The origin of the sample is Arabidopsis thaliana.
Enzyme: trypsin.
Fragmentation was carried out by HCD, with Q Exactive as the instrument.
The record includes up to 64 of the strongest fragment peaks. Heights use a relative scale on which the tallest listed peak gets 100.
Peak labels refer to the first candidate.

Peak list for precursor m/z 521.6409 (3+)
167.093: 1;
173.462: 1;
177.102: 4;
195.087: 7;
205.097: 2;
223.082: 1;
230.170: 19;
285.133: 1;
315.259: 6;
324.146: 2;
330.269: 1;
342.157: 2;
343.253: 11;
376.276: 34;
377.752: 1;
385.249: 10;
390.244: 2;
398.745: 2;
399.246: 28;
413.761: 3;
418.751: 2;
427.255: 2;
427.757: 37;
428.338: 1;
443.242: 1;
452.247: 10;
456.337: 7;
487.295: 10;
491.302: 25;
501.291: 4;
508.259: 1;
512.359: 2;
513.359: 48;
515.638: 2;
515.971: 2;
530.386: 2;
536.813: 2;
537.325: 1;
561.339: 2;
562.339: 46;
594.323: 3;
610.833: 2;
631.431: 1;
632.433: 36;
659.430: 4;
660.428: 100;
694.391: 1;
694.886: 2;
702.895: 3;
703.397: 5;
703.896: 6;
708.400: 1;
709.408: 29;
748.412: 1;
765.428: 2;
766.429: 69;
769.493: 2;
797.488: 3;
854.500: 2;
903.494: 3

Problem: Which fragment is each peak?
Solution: 376.276 y1 +K[TMT6plex] | 491.302 y2 +D | 562.339 y3 +A | 709.408 y4 +F | 766.429 y5 +G | 903.494 y6 +H | 452.247 y6^2 | 610.833 y9^2 +IGF | 343.253 b1 +[TMT6plex]-I | 456.337 b2 +I | 513.359 b3 +G | 660.428 b4 +F | 797.488 b5 +H | 399.246 b5^2 | 854.500 b6 +G | 427.757 b6^2 | 501.291 b7^2 +F | 536.813 b8^2 +A | 594.323 b9^2 +D | 748.412 y5-H2O | 443.242 y6-H2O^2 | 390.244 b5-H2O^2 | 418.751 b6-H2O^2 | 315.259 a1 | 428.338 a2 | 632.433 a4 | 769.493 a5 | 515.638 precursor-H2O^3 | 515.971 precursor-NH3^3 | 167.093 internal HG-CO | 177.102 internal GF-CO | 195.087 internal HG | 205.097 internal GF | 285.133 internal FH | 342.157 internal GFH | 230.170 cleaved tag

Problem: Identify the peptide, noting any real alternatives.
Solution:
  [TMT6plex]-IIGFHGFADK[TMT6plex] (prob. 99%)